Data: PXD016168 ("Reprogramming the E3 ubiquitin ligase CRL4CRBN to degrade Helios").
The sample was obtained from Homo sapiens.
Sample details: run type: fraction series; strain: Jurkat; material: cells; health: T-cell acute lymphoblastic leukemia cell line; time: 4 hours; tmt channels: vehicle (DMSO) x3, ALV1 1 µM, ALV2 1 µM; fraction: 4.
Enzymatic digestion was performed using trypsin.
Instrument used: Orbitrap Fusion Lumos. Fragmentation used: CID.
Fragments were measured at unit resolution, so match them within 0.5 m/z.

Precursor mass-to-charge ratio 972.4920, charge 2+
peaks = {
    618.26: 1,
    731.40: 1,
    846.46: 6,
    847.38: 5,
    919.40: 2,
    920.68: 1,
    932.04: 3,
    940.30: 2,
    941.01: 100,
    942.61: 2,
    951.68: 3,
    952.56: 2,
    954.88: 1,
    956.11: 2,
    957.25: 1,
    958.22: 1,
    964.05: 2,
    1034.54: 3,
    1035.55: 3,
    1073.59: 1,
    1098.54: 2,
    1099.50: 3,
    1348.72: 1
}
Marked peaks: 1098.54 = y9 | 731.40 = b4 | 846.46 = b5 | 1034.54 = b7 | 919.40 = a6
Proposed peptides:
1) (tmt)-EQMLDTSSLLQFM(ox)R (probable)
Molecular formula: C80[13C]4H139N20[15N]O27S2 | Calculated monoisotopic mass: 1942.9695 Da | Error: -0.0 ppm | Bond coverage: 3 of 13 | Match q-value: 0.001 | Protein: E3 ubiquitin-protein ligase RNF213 (RNF213, Q63HN8) | Position in protein: 732-745 | Observed mass: 1942.969 Da | Order not shown by the fragments: E1-L4, T6-S7, S8-R14